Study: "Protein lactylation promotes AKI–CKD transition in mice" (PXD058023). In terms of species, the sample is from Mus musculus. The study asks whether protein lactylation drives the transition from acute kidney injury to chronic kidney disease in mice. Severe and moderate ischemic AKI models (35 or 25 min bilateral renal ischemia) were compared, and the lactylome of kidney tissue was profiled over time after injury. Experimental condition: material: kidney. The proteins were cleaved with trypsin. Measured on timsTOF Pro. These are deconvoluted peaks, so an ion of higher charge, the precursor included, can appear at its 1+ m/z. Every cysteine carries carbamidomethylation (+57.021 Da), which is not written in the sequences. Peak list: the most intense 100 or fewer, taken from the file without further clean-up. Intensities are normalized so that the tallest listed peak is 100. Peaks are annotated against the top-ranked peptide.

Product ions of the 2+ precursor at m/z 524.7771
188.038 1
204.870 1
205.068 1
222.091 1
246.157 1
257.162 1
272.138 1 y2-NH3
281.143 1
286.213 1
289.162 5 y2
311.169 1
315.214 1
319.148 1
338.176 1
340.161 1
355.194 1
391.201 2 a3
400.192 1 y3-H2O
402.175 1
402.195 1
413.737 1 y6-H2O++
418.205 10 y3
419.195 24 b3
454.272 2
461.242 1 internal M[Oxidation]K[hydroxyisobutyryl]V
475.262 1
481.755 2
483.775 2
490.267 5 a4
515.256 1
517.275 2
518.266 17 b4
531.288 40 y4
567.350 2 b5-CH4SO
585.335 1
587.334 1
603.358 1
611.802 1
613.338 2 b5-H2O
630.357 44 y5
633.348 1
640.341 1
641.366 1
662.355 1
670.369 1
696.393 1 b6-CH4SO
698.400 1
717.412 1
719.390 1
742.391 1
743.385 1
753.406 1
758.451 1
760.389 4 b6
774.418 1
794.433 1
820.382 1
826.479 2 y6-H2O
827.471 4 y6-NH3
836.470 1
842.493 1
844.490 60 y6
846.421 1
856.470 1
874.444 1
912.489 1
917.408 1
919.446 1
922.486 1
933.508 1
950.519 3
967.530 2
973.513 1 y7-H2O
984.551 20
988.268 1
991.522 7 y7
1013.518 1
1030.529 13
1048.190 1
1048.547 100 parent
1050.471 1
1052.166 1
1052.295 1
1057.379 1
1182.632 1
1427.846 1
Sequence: GM[Oxidation]K[hydroxyisobutyryl]VIENR 0.90
Formula: C43H77N13O15S; Monoisotopic mass: 1047.5383 Da; Mass error: +1.3 ppm; Bond coverage: 6 of 7; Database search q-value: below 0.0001